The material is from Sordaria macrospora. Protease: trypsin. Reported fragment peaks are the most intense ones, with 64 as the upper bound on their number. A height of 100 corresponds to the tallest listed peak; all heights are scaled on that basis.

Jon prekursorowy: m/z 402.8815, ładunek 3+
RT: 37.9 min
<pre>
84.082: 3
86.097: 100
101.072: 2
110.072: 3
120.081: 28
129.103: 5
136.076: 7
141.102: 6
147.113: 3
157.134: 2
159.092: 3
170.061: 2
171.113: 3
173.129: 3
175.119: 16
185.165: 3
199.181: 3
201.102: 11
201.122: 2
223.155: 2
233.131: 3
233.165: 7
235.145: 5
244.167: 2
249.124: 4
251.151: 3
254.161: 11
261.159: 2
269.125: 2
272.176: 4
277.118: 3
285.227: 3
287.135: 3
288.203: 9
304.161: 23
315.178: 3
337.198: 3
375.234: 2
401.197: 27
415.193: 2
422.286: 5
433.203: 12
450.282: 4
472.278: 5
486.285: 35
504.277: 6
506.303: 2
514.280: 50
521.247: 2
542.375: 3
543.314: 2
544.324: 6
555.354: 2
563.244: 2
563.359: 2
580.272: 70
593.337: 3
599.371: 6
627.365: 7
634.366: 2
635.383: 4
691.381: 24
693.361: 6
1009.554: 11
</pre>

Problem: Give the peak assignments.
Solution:
- 86.097: imm. L/I
- 580.272: y(4)
- 514.280: b(4)
- 486.285: a(4)
- 120.081: imm. F
- 401.197: b(3)
- 304.161: y(2)
- 175.119: y(1)
- 433.203: y(3)
- 201.102: b(3)^2
- 254.161: b(2)
- 627.365: b(5)
- 233.165: IF-CO internal
- 599.371: a(5)
- 693.361: y(5)
- 450.282: b(4)-CH4SO
- 249.124: FE-CO internal
- 277.118: FE internal
- 287.135: y(2)-NH3
- 337.198: b(3)-CH4SO
- 563.244: y(4)-NH3
- 415.193: y(3)-H2O
- 261.159: IF internal

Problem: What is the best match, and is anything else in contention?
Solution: RPM(ox)LIFEER (0.99)